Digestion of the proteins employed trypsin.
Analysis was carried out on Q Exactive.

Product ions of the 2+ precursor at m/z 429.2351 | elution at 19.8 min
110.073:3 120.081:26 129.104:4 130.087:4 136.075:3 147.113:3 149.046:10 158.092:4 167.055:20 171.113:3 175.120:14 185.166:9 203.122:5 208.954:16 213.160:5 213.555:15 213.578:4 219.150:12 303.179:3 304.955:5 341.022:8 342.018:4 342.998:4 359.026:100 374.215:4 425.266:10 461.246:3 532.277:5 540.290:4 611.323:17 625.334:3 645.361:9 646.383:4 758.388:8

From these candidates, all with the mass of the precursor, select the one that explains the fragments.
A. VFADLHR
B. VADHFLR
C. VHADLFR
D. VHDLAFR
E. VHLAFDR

Candidate A: VFADLHR. Count of matched b and y ions: 5 for A, 3 for B, 2 for C, 2 for D and 2 for E.

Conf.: very high
Peak identities: 120.08 [imm(F)]; 611.32 [y5]; 175.12 [y1]; 219.15 [a2]; 425.27 [y3]; 758.39 [y6]; 540.29 [y4]; 158.09 [y1-NH3]; 110.07 [imm(H)]